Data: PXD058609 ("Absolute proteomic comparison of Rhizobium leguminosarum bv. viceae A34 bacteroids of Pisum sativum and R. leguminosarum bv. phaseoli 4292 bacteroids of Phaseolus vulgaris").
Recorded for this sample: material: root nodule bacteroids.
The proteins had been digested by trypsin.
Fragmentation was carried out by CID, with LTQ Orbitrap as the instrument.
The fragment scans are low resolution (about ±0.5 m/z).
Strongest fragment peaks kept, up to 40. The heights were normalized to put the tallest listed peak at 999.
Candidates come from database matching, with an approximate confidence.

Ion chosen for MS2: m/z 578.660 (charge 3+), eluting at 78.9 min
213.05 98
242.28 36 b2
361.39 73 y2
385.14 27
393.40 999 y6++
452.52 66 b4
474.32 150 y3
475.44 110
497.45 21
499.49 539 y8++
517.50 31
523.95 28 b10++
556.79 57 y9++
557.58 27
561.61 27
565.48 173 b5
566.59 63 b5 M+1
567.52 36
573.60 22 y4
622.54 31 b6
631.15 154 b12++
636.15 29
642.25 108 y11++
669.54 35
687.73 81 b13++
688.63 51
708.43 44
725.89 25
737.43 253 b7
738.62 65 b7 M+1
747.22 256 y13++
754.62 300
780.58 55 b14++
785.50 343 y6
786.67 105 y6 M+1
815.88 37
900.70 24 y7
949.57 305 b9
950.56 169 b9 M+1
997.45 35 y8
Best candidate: KIPIIGDPDPDVLWR (prob. 99%)
Mods: none | Order not fixed by the main ion series: K1-I2, P3-I4